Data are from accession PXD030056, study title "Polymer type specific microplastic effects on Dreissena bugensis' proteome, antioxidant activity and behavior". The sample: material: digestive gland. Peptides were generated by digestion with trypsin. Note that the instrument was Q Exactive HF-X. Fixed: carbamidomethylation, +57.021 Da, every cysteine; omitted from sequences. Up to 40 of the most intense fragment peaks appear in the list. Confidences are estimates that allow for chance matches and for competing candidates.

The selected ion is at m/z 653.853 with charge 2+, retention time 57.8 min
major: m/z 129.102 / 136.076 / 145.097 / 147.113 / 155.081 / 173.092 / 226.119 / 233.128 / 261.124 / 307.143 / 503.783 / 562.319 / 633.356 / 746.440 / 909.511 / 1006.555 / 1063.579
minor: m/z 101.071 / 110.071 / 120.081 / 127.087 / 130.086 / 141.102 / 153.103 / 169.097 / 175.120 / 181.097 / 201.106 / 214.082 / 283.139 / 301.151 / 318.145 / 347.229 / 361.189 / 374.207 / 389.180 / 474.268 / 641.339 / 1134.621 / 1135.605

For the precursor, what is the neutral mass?
1305.691 Da, obtained as 2 × (m/z − 1.00728).

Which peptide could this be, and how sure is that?
ATAGPYIASQTVK (99%)

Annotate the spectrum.
633.356 y6 | 155.081 b2-H2O | 746.440 y7 | 129.102 y1-H2O | 226.119 b3-H2O | 1006.555 y9 | 909.511 y8 | 562.319 y5 | 233.128 internal PY-CO | 145.097 a2 | 261.124 internal PY | 1063.579 y10 | 147.113 y1 | 503.783 y9 2+ | 136.076 Imm-Y | 173.092 b2 | 318.145 internal GPY | 1134.621 y11 | 130.086 y1-NH3 | 347.229 y3 | 301.151 b4 | 389.180 internal AGPY | 283.139 b4-H2O | 101.071 Imm-Q | 374.207 internal PYI

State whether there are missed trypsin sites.
None.

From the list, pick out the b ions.
b2 and b4.